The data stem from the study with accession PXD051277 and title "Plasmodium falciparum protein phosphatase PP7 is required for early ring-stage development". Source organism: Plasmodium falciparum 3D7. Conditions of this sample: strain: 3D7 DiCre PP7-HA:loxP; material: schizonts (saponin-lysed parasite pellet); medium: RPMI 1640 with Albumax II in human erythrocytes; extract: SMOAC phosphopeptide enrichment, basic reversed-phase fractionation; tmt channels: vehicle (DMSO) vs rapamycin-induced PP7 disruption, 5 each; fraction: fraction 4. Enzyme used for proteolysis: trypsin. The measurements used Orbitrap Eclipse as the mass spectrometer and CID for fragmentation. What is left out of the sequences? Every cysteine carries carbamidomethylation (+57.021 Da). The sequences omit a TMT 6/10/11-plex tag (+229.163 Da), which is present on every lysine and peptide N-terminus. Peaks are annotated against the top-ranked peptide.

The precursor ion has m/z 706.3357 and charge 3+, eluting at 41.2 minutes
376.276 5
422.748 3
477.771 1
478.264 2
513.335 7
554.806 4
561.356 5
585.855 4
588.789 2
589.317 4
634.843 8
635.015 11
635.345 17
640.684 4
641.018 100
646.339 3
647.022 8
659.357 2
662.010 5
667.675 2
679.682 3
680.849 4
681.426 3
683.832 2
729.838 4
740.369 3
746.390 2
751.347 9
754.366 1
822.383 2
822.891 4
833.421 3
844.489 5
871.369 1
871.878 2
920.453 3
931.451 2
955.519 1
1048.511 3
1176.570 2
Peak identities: 376.28: y1 +K, 561.36: y3 +GQ, 683.83: y7++, 751.35: b4, 554.81: b5++ +K, 871.37: b10++, 634.84: y7-H3PO4++, 589.32: b6-H3PO4++, 646.34: b7-H3PO4++, 729.84: b8-H3PO4++, 822.38: b10-H3PO4++, 871.88: b10++ isotope
Proposed peptides:
* ENYDKS(+79.97)NS(+79.97)GQK (0.99)
Calculated mass: 2115.9848 Da | Cleavages seen: 4 of 10 | Protein match: Bax inhibitor 1, putative (PF3D7_1248500, Q8I4U9) | Position in protein: 33-43 | Residues whose order the peaks leave open: E1-D4, S6-S8, G9-Q10